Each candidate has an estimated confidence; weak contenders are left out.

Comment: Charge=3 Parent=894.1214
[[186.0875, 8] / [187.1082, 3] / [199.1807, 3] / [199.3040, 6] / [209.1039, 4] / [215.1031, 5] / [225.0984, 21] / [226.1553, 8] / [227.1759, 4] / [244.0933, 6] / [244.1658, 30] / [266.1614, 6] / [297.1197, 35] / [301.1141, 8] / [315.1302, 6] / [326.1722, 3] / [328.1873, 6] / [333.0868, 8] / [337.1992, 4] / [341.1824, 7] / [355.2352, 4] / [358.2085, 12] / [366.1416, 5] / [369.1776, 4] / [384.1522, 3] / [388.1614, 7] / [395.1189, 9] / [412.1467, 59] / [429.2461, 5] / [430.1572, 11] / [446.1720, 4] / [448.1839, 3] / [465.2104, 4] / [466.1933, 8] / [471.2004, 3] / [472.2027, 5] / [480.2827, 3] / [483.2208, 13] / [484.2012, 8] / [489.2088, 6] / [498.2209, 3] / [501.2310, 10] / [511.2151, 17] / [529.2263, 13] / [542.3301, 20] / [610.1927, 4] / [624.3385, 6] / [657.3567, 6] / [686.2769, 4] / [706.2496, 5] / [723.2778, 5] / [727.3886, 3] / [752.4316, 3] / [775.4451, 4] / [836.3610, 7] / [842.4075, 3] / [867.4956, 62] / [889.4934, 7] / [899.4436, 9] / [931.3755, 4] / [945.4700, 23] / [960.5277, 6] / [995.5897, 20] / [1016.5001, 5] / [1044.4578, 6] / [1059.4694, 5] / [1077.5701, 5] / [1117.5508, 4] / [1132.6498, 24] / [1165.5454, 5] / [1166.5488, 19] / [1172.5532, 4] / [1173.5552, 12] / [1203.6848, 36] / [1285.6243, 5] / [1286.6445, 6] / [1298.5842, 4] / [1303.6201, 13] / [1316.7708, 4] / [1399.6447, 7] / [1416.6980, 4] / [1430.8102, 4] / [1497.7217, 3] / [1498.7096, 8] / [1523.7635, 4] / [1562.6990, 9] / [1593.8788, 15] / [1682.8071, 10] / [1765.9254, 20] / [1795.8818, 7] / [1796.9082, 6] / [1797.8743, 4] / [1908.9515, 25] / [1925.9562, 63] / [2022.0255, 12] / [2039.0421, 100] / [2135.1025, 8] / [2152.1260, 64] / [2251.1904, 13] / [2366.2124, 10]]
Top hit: EGQDVILC[Carbamidomethyl]GDYNIAHKPIDLANPK (0.99)
Modified residues: carbamidomethylation on C8
Elemental formula: C117H186N32O38S
Precursor error: +3.6 ppm
Share of listed intensity explained: 67%
Precursor neutral mass: 2679.342 Da
Order not fixed by the main ion series: E1-Q3, G9-D10, P17-I18, P23-K24
Ion assignments: 244.17 (y2), 358.21 (y3), 429.25 (y4), 542.33 (y5), 657.36 (y6), 867.50 (y8), 995.59 (y9), 1132.65 (y10), 1203.68 (y11), 1316.77 (y12), 1430.81 (y13), 1593.88 (y14), 1765.93 (y16), 1925.96 (y17), 2039.04 (y18), 2152.13 (y19), 2251.19 (y20), 2366.21 (y21), 315.13 (b3), 430.16 (b4), 529.23 (b5), 226.16 (y2-18), 341.18 (y3-17), 752.43 (y7-18), 2022.03 (y18-17), 2135.10 (y19-17), 297.12 (b3-18), 412.15 (b4-18), 511.22 (b5-18), 1117.55 (b20-18^2+), 501.23 (a5), 186.09 (int GQ), 187.11 (int DV-28), 199.18 (int IL-28), 209.10 (int AH), 215.10 (int DV), 227.18 (int IL), 244.09 (int QD), 266.16 (int HK), 301.11 (int GQD), 326.17 (int PID), 328.19 (int DVI), 333.09 (int C[Carbamidomethyl]GD), 337.20 (int AHK), 446.17 (int LC[Carbamidomethyl]GD), 624.34 (int PIDLAN)

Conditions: Sample conditions: organism: Treponema phagedenis; material: cell pellet. The peptides result from digestion with trypsin. For these measurements the instrument was Q Exactive.